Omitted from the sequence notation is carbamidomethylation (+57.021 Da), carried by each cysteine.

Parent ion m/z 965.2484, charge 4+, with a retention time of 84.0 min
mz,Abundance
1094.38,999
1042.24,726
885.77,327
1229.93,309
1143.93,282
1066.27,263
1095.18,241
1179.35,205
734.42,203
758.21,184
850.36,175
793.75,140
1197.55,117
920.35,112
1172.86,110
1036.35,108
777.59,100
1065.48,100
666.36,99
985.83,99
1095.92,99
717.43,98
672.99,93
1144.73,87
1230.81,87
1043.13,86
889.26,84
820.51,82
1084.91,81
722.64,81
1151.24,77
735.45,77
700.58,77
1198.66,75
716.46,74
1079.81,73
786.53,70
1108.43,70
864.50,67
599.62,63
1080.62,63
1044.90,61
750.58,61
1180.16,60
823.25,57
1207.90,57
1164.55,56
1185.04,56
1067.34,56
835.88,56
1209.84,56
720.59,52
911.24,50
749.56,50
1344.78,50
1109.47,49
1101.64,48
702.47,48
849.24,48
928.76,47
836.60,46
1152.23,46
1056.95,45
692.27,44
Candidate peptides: none found

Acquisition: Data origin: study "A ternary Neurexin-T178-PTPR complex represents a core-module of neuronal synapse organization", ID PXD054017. The study's record names Mus musculus and Rattus norvegicus. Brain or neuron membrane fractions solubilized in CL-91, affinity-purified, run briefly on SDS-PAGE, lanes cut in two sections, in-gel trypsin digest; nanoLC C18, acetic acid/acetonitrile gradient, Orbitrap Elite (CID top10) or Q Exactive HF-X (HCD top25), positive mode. enzyme=trypsin. The fragmentation method was CID. Fragment tolerance: 0.5 m/z.